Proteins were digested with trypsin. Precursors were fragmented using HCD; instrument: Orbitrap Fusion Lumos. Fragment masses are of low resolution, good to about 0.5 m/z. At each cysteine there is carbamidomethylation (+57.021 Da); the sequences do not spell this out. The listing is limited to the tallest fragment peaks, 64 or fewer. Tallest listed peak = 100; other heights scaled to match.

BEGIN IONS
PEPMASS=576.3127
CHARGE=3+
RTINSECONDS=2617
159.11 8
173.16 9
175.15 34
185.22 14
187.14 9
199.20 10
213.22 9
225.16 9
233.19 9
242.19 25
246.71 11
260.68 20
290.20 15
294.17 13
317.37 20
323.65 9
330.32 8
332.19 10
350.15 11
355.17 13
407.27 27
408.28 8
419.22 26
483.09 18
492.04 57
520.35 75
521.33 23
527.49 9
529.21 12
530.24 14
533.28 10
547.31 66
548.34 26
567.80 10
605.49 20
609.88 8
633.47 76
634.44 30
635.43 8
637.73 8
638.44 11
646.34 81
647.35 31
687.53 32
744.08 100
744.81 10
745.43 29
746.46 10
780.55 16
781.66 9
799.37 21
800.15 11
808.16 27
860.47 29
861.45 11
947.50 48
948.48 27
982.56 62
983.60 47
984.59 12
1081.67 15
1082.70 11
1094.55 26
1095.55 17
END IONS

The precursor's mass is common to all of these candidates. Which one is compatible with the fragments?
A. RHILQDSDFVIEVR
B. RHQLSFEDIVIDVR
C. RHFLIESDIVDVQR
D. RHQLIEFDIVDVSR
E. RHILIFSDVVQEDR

It's E: RHILIFSDVVQEDR. Matched b and y ions by option: 6 for A, 2 for B, 3 for C, 3 for D and 20 for E.

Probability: 0.99
Peak annotations: y(1) = 175.15, y(2) = 290.20, y(3) = 419.22, y(4) = 547.31, y(5) = 646.34, y(5)^2+ = 323.65, y(6) = 745.43, y(7) = 860.47, y(8) = 947.50, y(9) = 1094.55, b(2) = 294.17, b(3) = 407.27, b(4) = 520.35, b(4)^2+ = 260.68, b(5) = 633.47, b(5)^2+ = 317.37, b(6) = 780.55, b(8) = 982.56, b(8)^2+ = 492.04, b(9) = 1081.67, y(4)-17 = 530.24, a(5) = 605.49, b(3) isotope = 408.28, b(4) isotope = 521.33, y(4) isotope = 548.34, b(5) isotope = 634.44, y(5) isotope = 647.35, y(6) isotope = 746.46, b(6) isotope = 781.66, y(7) isotope = 861.45, y(8) isotope = 948.48, b(8) isotope = 983.60, b(9) isotope = 1082.70, y(9) isotope = 1095.55